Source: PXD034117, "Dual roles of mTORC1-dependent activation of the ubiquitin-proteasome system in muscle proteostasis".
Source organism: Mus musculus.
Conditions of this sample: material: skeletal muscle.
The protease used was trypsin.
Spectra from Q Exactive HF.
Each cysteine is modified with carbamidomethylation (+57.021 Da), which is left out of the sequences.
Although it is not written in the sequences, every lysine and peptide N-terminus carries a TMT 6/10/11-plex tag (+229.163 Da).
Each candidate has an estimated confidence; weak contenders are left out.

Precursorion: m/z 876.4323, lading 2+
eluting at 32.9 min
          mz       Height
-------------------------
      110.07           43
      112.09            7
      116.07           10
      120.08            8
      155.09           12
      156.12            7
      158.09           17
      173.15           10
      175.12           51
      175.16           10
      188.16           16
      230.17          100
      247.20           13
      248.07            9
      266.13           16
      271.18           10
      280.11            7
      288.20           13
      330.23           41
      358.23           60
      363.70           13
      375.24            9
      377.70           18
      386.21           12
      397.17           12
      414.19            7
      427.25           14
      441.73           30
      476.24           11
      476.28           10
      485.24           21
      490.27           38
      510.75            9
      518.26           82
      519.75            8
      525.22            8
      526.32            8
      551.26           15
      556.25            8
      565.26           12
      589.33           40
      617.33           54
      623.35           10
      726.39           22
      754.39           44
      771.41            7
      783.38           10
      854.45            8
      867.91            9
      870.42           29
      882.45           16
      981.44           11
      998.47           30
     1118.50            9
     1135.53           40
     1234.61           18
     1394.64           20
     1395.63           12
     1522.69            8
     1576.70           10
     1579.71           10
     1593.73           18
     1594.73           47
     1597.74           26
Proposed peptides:
  QCVHQSCFTSLR (firm, 99%)
Precursor error: +3.1 ppm | Share of listed intensity explained: 73% | Backbone bonds with an ion: 11 of 11 | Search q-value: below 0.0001 | Taxon: Mus musculus
Fragment annotation: 175.12 (y1), 288.20 (y2), 375.24 (y3), 476.28 (y4), 623.35 (y5), 783.38 (y6), 870.42 (y7), 998.47 (y8), 1135.53 (y9), 1234.61 (y10), 1394.64 (y11), 358.23 (b1), 518.26 (b2), 617.33 (b3), 754.39 (b4), 882.45 (b5), 485.24 (b6++), 565.26 (b7++), 158.09 (y1-NH3), 271.18 (y2-NH3), 981.44 (y8-NH3), 1118.50 (y9-NH3), 476.24 (b6-H2O++), 556.25 (b7-H2O++), 330.23 (a1), 490.27 (a2), 589.33 (a3), 726.39 (a4), 854.45 (a5), 867.91 (prec-NH3++), 248.07 (int SC), 266.13 (int HQ), 397.17 (int CVH), 525.22 (int CVHQ), 110.07 (Imm-H), 112.09 (Imm-R-NH3), 120.08 (Imm-F), 230.17 (intact tag)